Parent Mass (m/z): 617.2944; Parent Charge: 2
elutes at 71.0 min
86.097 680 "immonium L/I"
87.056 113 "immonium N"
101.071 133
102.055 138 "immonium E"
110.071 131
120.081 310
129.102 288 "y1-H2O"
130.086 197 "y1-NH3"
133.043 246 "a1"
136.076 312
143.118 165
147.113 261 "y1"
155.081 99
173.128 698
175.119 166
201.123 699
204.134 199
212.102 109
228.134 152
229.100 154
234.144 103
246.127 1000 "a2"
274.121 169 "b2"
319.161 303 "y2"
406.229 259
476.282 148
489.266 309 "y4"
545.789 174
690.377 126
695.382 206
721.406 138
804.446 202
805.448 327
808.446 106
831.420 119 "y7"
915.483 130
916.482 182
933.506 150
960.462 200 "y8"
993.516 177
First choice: C[+57.0215]LEDNLGID[+57.0215]K
Assignment confidence: 0.75
Competing matches: something unlisted (0.25)

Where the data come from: The sample material stems from Mus musculus. The peptides result from digestion with trypsin. Instrument = Q Exactive Plus; fragmentation = HCD.